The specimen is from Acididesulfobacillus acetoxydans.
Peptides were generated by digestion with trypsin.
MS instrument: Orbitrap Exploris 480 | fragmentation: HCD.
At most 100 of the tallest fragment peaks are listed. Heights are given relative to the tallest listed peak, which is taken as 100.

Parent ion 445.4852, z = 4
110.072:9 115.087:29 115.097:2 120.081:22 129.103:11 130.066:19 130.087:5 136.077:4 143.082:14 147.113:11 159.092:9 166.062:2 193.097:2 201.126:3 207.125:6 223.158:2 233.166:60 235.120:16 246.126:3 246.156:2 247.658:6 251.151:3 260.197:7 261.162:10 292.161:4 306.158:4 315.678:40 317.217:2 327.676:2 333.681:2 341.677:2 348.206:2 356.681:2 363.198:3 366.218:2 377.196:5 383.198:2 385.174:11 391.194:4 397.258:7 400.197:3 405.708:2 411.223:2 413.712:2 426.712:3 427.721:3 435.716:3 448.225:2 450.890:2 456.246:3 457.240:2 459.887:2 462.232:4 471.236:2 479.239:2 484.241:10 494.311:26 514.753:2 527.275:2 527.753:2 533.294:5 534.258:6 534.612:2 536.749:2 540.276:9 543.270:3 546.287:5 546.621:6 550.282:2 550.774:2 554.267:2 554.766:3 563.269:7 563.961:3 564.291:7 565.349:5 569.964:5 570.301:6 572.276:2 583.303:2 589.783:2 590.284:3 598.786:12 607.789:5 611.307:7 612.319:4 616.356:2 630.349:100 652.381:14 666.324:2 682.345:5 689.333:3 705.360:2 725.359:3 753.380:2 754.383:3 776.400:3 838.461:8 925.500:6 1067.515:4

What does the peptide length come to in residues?
16 residues in total.

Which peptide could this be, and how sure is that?
AAGYRPHTSWSAPHIK (confidence 99%)

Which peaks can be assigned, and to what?
- 110.072: imm H
- 115.087: a2
- 129.103: y1-H2O
- 130.087: y1-NH3
- 136.077: imm Y
- 143.082: b2
- 147.113: y1
- 159.092: imm W
- 247.658: y4 2+
- 260.197: y2
- 306.158: APH internal
- 348.206: PHI internal
- 377.196: b7 2+
- 397.258: y3
- 411.223: y7-NH3 2+
- 427.721: b8 2+
- 462.232: b9-H2O 2+
- 471.236: b9 2+
- 494.311: y4
- 527.275: y13 3+
- 546.287: y14 3+
- 546.621: y14 3+ 13C
- 565.349: y5
- 569.964: y15 3+
- 570.301: y15 3+ 13C
- 598.786: b11-H2O 2+
- 607.789: b11 2+
- 652.381: y6
- 753.380: b7
- 838.461: y7
- 925.500: y8

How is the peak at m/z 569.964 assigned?
For m/z 569.964, the assignment is y15 3+: the last 15 residues (AGYRPHTSWSAPHIK), charge 3+.

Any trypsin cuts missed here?
No missed sites.

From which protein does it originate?
NarG-like domain protein (DEACI_2850, A0A8S0XYH1), residues 274 to 289.